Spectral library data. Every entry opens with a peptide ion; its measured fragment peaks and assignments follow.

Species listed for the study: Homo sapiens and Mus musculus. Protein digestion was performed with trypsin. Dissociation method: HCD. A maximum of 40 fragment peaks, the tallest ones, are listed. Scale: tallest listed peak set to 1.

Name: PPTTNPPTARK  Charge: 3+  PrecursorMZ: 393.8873
<pre>
(110.071 0.302)
(112.087 0.129) [immonium R-NH3]
(126.055 0.175)
(129.102 0.293) [y(1)-H2O]
(142.097 0.412)
(156.096 0.103)
(175.119 0.151)
(190.624 0.304)
(195.114 0.108) [b(2)]
(204.621 0.203)
(214.129 0.846)
(311.182 0.543)
(335.207 0.486) [y(6)++]
(388.218 0.112) [parent-NH3+++]
(397.205 0.169) [b(4)]
(408.235 0.121)
(426.581 0.106)
(435.919 0.241)
(440.584 0.299)
(444.256 0.195)
(455.604 0.224)
(467.237 0.108)
(472.936 0.488)
(475.301 0.306) [y(4)]
(481.018 0.102)
(482.280 0.142)
(484.763 0.142) [y(9)-NH3++]
(487.954 0.351)
(493.243 0.102) [b(5)-H2O]
(494.224 0.279) [b(5)-NH3]
(505.290 0.118)
(505.622 0.219)
(511.251 0.781) [b(5)]
(520.312 0.111)
(533.797 0.108)
(541.803 0.127) [y(10)++]
(554.340 0.138) [y(5)-H2O]
(572.352 1.000) [y(5)]
(589.324 0.123)
(669.396 0.350) [y(6)]
</pre>
Posterior probability: 99%

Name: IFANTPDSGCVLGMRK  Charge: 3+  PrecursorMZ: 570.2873
<pre>
(110.071 0.172)
(120.081 0.933) [immonium F]
(129.102 0.297) [y(1)-H2O]
(130.086 0.103) [y(1)-NH3]
(136.076 0.149)
(147.113 0.200) [y(1)]
(171.113 0.134) [internal LG]
(173.128 0.106)
(175.119 0.151)
(186.087 0.263) [internal AN]
(191.118 0.117) [internal FA-CO]
(216.098 0.122) [internal NT]
(219.113 0.104) [internal FA]
(233.165 0.765) [a(2)]
(261.159 0.354) [b(2)]
(287.135 0.119) [internal ANT]
(466.241 0.308)
(470.267 0.193)
(475.751 0.137) [y(9)++]
(491.275 0.285) [y(4)]
(560.277 0.124)
(572.787 0.118) [y(11)-H2O++]
(581.788 1.000) [y(11)++]
(604.361 0.280) [y(5)]
(623.306 0.143) [y(12)-H2O++]
(632.311 0.333) [y(12)++]
(662.363 0.198)
(680.324 0.118) [y(13)-H2O++]
(716.340 0.144) [y(14)-NH3++]
(724.851 0.261) [y(14)++]
(765.351 0.193)
(798.387 0.186) [y(15)++]
(863.455 0.196) [y(8)]
(876.378 0.233)
(877.394 0.148)
(878.424 0.126)
(945.440 0.364)
(950.493 0.318) [y(9)]
(1065.514 0.222) [y(10)]
(1162.569 0.833) [y(11)]
</pre>
Posterior probability: 99%